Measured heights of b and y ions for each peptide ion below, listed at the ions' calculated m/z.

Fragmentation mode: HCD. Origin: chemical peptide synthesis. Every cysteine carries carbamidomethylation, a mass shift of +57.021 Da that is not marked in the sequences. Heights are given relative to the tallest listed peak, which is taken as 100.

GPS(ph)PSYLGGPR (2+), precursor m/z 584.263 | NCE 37
155.081|30 [b2]
175.119|12 [y1]
272.172|6 [y2]
322.080|17 [b3]
329.193|8 [y3]
386.215|64 [y4]
423.727|10 [y8++]
499.299|60 [y5]
662.362|74 [y6]
749.394|39 [y7]
846.447|100 [y8]

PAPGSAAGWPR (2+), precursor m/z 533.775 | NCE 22
169.097|11 [b2]
272.172|1 [y2]
449.730|100 [y9++]
485.249|6 [y10++]
515.273|2 [y4]
586.310|2 [y5]
744.379|1 [y7]
801.400|2 [y8]
898.453|23 [y9]

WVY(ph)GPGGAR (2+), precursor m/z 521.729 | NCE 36
175.119|16 [y1]
229.130|5 [y5++]
246.156|4 [y2]
286.155|9 [b2]
303.178|6 [y3]
360.199|7 [y4]
428.689|4 [y8++]
457.252|22 [y5]
514.273|42 [y6]
529.185|3 [b3]
586.206|2 [b4]
740.280|4 [b6]
757.303|100 [y7]
856.371|47 [y8]

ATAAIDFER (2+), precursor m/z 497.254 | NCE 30
173.092|50 [b2]
175.119|13 [y1]
244.129|18 [b3]
304.162|4 [y2]
315.166|26 [b4]
340.174|9 [y5++]
375.693|2 [y6++]
411.211|2 [y7++]
428.250|2 [b5]
451.230|37 [y3]
461.735|2 [y8++]
566.257|79 [y4]
679.341|78 [y5]
750.378|76 [y6]
821.415|100 [y7]
922.463|4 [y8]

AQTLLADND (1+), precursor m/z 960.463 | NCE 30
200.103|48 [b2]
248.088|12 [y2]
301.151|100 [b3]
363.115|11 [y3]
414.235|62 [b4]
434.152|12 [y4]
527.319|34 [b5]
547.236|22 [y5]
598.356|11 [b6]
660.320|8 [y6]
713.383|6 [b7]

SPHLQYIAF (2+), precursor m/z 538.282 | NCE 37
166.086|100 [y1]
185.092|1 [b2]
237.123|25 [y2]
282.150|3 [b5++]
322.151|13 [b3]
363.682|1 [b6++]
435.235|12 [b4]
563.294|28 [b5]
726.357|43 [b6]
839.441|7 [b7]
910.478|3 [b8]

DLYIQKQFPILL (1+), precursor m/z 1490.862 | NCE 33
229.118|19 [b2]
245.186|2 [y2]
392.182|100 [b3]
455.323|12 [y4]
505.266|34 [b4]
602.391|11 [y5]
633.324|13 [b5]
761.419|6 [b6]
858.545|14 [y7]
889.478|62 [b7]
986.603|4 [y8]
1036.546|44 [b8]
1099.687|2 [y9]
1133.599|2 [b9]
1246.683|3 [b10]
1359.767|3 [b11]

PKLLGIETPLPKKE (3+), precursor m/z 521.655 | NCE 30
148.060|13 [y1]
226.155|52 [b2]
251.155|6 [y4++]
276.155|20 [y2]
307.697|1 [y5++]
311.718|2 [b6++]
339.239|15 [b3]
356.224|52 [y6++]
376.239|10 [b7++]
404.250|6 [y3]
406.747|22 [y7++]
426.763|15 [b8++]
452.323|8 [b4]
471.269|4 [y8++]
475.289|6 [b9++]
501.303|100 [y4]
509.345|9 [b5]
527.811|2 [y9++]
556.322|14 [y10++]
612.864|14 [y11++]
614.387|12 [y5]
622.429|14 [b6]
669.406|24 [y12++]
708.453|2 [b13++]
711.440|79 [y6]
733.453|14 [y13++]
751.471|19 [b7]
812.488|16 [y7]
852.519|15 [b8]
941.530|9 [y8]
1062.656|2 [b10]
1111.636|6 [y10]

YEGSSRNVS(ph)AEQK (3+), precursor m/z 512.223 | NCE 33
147.113|42 [y1]
275.171|37 [y2]
293.113|77 [b2]
350.135|6 [b3]
404.214|8 [y3]
475.251|13 [y4]
621.777|100 [y11++]
642.249|5 [y5]
686.299|18 [y12++]

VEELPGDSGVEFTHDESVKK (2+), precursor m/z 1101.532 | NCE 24
229.118|17 [b2]
358.161|44 [b3]
471.245|17 [b4]
590.351|11 [y5]
740.346|11 [b7]
866.413|100 [y16++]
922.955|17 [y17++]
943.484|6 [y8]
987.476|11 [y18++]
1028.479|6 [b19++]
1090.553|6 [y9]
1219.595|6 [y10]
1462.717|17 [y13]
1731.818|33 [y16]